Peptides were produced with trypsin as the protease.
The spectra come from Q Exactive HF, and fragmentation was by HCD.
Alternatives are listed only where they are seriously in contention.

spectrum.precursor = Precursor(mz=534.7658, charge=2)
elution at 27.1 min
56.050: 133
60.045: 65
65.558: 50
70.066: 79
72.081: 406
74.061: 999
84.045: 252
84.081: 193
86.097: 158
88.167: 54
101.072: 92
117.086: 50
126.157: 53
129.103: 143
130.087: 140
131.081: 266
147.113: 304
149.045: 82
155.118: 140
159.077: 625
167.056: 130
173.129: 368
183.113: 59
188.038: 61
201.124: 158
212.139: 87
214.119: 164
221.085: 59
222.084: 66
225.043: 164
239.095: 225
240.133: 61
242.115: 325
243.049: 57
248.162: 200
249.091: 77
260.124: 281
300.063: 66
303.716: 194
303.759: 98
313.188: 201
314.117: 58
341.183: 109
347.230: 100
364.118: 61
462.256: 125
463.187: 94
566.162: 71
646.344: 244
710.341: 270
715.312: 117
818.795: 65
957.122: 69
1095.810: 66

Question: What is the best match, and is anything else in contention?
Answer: TGTVTM(ox)DVTK, almost certain, 99%

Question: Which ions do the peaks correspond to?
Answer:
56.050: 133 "none"
60.045: 65 "none"
65.558: 50 "none"
70.066: 79 "none"
72.081: 406 "imm. V"
74.061: 999 "a1"
84.045: 252 "none"
84.081: 193 "imm. K-17"
86.097: 158 "none"
88.167: 54 "none"
101.072: 92 "none"
117.086: 50 "none"
126.157: 53 "none"
129.103: 143 "y1-18"
130.087: 140 "y1-17"
131.081: 266 "a2"
147.113: 304 "y1"
149.045: 82 "none"
155.118: 140 "none"
159.077: 625 "b2"
167.056: 130 "none"
173.129: 368 "internal-TV-28"
183.113: 59 "internal-TV-18"
188.038: 61 "none"
201.124: 158 "internal-TV"
212.139: 87 "none"
214.119: 164 "none"
221.085: 59 "none"
222.084: 66 "none"
225.043: 164 "none"
239.095: 225 "none"
240.133: 61 "none"
242.115: 325 "b3-18"
243.049: 57 "none"
248.162: 200 "y2"
249.091: 77 "internal-TM(ox)"
260.124: 281 "b3"
300.063: 66 "none"
303.716: 194 "none"
303.759: 98 "none"
313.188: 201 "none"
314.117: 58 "none"
341.183: 109 "b4-18"
347.230: 100 "y3"
364.118: 61 "internal-TM(ox)D"
462.256: 125 "y4"
463.187: 94 "internal-VTM(ox)D"
566.162: 71 "none"
646.344: 244 "y6-64"
710.341: 270 "y6"
715.312: 117 "none"
818.795: 65 "none"
957.122: 69 "none"
1095.810: 66 "none"

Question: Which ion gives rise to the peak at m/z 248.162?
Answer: The ion at m/z 248.162 is y2, corresponding to the last 2 residues (TK), charge 1+.